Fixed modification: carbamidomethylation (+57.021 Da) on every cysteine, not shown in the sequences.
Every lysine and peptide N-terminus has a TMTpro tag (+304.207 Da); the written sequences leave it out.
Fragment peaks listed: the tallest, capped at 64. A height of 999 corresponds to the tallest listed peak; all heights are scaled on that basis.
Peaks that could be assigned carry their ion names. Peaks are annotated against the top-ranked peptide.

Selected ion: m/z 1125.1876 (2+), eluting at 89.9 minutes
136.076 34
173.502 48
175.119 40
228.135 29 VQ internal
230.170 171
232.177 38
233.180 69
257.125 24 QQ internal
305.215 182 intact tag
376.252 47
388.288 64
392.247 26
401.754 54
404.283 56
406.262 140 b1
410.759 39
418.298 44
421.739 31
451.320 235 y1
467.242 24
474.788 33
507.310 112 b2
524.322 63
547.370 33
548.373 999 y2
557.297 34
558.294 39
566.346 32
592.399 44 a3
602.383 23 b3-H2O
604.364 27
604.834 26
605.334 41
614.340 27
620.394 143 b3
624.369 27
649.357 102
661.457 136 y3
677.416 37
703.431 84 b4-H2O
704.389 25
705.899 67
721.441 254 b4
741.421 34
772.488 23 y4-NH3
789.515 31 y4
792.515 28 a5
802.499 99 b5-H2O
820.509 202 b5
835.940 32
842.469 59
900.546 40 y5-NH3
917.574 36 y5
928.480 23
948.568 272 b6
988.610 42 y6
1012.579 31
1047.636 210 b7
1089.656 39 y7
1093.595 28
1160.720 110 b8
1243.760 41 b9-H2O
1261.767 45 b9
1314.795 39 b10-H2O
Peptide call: TTLTVQVLTAQQLPK (prob. 99%)
Elemental formula: C89[13C]14H179N21[15N]4O29 | Calculated monoisotopic mass: 2248.3652 Da | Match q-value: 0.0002 | Protein: Phosphoinositide phospholipase C (Plcd3, A0ABK0LMR7) | Location: 656-670 | Precursor neutral mass: 2248.361 Da

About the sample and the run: This sample is of Rattus norvegicus origin. Sample details: material: whole brain. The peptides come from proteins digested with trypsin. Acquisition details: instrument Orbitrap Fusion, fragmentation HCD.